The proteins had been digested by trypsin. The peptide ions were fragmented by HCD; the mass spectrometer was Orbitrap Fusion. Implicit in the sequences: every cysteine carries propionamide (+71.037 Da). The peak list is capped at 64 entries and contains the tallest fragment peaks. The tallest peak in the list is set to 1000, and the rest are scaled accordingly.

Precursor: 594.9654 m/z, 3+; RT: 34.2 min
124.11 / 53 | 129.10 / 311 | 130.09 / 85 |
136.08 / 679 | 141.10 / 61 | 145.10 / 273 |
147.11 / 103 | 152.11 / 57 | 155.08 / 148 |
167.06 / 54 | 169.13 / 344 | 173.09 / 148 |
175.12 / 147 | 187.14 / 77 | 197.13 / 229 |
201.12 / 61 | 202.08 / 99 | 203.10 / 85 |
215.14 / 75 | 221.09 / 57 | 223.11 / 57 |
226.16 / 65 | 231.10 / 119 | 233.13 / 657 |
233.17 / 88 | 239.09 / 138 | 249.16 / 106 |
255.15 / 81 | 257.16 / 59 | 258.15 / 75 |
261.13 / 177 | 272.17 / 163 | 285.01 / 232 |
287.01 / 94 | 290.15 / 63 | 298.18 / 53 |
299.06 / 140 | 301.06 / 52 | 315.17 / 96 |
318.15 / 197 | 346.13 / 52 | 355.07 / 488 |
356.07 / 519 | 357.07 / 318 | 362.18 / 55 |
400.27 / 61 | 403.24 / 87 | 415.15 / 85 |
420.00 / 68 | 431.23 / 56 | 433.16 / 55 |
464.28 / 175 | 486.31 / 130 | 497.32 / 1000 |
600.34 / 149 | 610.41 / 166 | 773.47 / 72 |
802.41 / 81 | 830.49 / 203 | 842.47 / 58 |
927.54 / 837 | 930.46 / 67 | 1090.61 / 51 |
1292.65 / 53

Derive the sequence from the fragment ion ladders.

The precursor's neutral mass is 1781.874 Da, given m/z 594.9654 and charge 3+.

y ions read from the C-terminal end; the starting point is water plus a proton (19.018):
y1 175.12: +156.10 = R
y2 272.17: +97.05 = P
y3 400.27: +128.10 = K
y4 497.32: +97.05 = P
y5 610.41: +113.09 = L/I
y6 773.47: +163.06 = Y
y7 830.49: +57.02 = G
y8 927.54: +97.05 = P
y9 1090.61: +163.07 = Y
Remainder from the last y ion to MH+: 692.27 = an unassigned stretch

From the N-terminus, the b series, with one proton (1.007) as its origin:
b2 261.13: +260.12 = tentatively L/I + M(+15.99), or P + Y, order unknown
b3 362.18: +101.05 = T

The complement of y 1090.61 lies 331.10 from b 362.18: an unassigned stretch

Together the steps give [gap 260.12]T[gap 331.10]YPGYLPKPR, with each open stretch written as its mass. Any L could be I.

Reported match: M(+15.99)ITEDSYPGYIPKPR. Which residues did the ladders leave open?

260.12: M(+15.99)I, 260.119 by calculation
331.10: EDS, 331.102 by calculation
The peptide's calculated mass is 1781.866 Da.

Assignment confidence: 99%
Interpreted peaks:
| m/z | ion |
|---|---|
| 136.08 | imm Y |
| 155.08 | int PG |
| 175.12 | y1 |
| 187.14 | int IT-CO |
| 197.13 | b2-CH4SO |
| 203.10 | int TE-CO |
| 215.14 | int IT |
| 226.16 | int PK |
| 231.10 | int TE |
| 233.13 | a2 |
| 249.16 | y4(2+) |
| 255.15 | y2-NH3 |
| 261.13 | b2 |
| 272.17 | y2 |
| 298.18 | b3-CH4SO |
| 318.15 | int YPG |
| 346.13 | int TED |
| 362.18 | b3 |
| 400.27 | y3 |
| 431.23 | int PGYI |
| 433.16 | int TEDS |
| 464.28 | y8(2+) |
| 497.32 | y4 |
| 610.41 | y5 |
| 773.47 | y6 |
| 830.49 | y7 |
| 927.54 | y8 |
| 1090.61 | y9 |